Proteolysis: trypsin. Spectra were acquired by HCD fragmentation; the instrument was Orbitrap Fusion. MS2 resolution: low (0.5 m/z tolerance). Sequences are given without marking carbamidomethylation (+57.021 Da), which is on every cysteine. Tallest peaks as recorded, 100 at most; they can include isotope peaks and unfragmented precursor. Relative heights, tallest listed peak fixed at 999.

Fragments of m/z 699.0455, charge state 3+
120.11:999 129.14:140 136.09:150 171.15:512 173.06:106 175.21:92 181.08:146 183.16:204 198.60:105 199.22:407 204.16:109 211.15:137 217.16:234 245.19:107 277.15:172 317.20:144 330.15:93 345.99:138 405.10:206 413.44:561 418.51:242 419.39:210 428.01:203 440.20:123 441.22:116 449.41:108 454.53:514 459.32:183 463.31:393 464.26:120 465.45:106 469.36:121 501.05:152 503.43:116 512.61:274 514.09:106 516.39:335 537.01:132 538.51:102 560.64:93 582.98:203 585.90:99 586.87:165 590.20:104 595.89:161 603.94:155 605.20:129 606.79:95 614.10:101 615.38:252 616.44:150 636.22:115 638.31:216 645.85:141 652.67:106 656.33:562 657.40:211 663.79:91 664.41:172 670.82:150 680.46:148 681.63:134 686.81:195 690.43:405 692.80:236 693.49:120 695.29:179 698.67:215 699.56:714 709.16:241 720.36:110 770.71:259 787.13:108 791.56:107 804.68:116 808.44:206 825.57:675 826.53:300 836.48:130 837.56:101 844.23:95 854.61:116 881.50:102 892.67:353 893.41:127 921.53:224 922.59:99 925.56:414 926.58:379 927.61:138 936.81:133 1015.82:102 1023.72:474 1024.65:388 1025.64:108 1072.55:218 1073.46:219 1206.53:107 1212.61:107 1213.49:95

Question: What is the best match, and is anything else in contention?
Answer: TRAPDDPTAFPTPLVLAGAGK
Confidence: near certain, 99%
Runners-up: nothing close

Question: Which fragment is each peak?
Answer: 120.11 F immonium | 825.57 y9 | 656.33 b6 | 413.44 y9++ | 1023.72 y11 | 925.56 b9 | 463.31 b9++ | 1024.65 y11 isotope | 516.39 y6 | 826.53 y9 isotope | 512.61 y11++ | 615.38 y7 | 1072.55 b10 | 638.31 b6-H2O | 657.40 b6 isotope | 129.14 y1-H2O | 537.01 b10++ | 836.48 b8-H2O | 204.16 y2

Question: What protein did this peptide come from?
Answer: Pyrroline-5-carboxylate reductase (proC, A0AAX3WC11), residues 2 to 22.

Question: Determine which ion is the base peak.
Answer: The peak at m/z 120.11 is the ion F immonium, which here means the immonium ion of phenylalanine.

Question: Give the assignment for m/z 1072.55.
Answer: m/z 1072.55 is assigned as b10, that is, the first 10 residues (TRAPDDPTAF), charge 1+.

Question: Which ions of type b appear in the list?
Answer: b6, b9 and b10.